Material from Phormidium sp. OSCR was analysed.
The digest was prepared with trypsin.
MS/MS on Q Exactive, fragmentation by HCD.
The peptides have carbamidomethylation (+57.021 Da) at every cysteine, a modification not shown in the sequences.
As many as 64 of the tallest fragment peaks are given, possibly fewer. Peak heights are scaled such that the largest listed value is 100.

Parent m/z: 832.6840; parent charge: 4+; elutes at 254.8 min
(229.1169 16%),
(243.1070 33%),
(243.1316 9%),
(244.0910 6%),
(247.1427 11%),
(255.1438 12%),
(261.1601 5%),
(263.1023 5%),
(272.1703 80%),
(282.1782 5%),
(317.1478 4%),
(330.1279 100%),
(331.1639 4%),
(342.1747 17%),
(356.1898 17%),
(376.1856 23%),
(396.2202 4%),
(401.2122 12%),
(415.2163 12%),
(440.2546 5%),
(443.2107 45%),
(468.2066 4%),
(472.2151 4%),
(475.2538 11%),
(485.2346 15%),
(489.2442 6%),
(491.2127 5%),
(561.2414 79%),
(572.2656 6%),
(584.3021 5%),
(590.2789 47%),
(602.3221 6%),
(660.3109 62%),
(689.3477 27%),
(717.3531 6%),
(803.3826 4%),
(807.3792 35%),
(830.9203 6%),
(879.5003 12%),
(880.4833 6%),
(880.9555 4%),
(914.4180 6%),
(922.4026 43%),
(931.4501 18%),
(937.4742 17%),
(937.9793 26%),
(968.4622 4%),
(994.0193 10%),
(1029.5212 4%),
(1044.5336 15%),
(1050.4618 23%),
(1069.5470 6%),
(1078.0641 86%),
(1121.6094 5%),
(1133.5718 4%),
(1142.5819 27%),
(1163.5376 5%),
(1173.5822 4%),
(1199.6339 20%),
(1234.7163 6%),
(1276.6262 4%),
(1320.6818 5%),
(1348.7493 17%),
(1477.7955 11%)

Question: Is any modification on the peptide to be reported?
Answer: Modifications to report: none.

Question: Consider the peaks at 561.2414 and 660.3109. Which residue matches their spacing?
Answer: The peaks are 99.0695 apart, matching valine (V) with residue mass 99.0684.

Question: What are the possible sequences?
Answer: DVDLFVNQIEPALNVIRDLLQDFVCEPR (prob. 99%)

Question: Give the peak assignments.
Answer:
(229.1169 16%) int DL,
(243.1070 33%) int NQ,
(243.1316 9%) int IE,
(244.0910 6%) int QD,
(247.1427 11%) int FV,
(255.1438 12%) y2-NH3,
(261.1601 5%) int LF,
(263.1023 5%) int DF,
(272.1703 80%) y2,
(282.1782 5%) int PAL,
(317.1478 4%) unassigned,
(330.1279 100%) b3,
(331.1639 4%) unassigned,
(342.1747 17%) int VNQ,
(356.1898 17%) int NQI,
(376.1856 23%) int DLF,
(396.2202 4%) int PALN,
(401.2122 12%) y3,
(415.2163 12%) a4,
(440.2546 5%) unassigned,
(443.2107 45%) b4,
(468.2066 4%) unassigned,
(472.2151 4%) unassigned,
(475.2538 11%) int VDLF,
(485.2346 15%) int NQIE,
(489.2442 6%) int FVNQ,
(491.2127 5%) unassigned,
(561.2414 79%) y4,
(572.2656 6%) b5-H2O,
(584.3021 5%) unassigned,
(590.2789 47%) b5,
(602.3221 6%) unassigned,
(660.3109 62%) y5,
(689.3477 27%) b6,
(717.3531 6%) unassigned,
(803.3826 4%) b7,
(807.3792 35%) y6,
(830.9203 6%) y13^2+,
(879.5003 12%) unassigned,
(880.4833 6%) unassigned,
(880.9555 4%) unassigned,
(914.4180 6%) b8-NH3,
(922.4026 43%) y7,
(931.4501 18%) b8,
(937.4742 17%) y15^2+,
(937.9793 26%) y15^2+ isotope,
(968.4622 4%) unassigned,
(994.0193 10%) y16^2+,
(1029.5212 4%) unassigned,
(1044.5336 15%) b9,
(1050.4618 23%) y8,
(1069.5470 6%) y18-NH3^2+,
(1078.0641 86%) y18^2+,
(1121.6094 5%) unassigned,
(1133.5718 4%) y19-H2O^2+,
(1142.5819 27%) y19^2+,
(1163.5376 5%) y9,
(1173.5822 4%) b10,
(1199.6339 20%) unassigned,
(1234.7163 6%) unassigned,
(1276.6262 4%) y10,
(1320.6818 5%) unassigned,
(1348.7493 17%) unassigned,
(1477.7955 11%) unassigned

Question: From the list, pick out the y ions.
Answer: y2, y3, y4, y5, y6, y7, y8, y9, y10, y13, y15, y16, y18 and y19.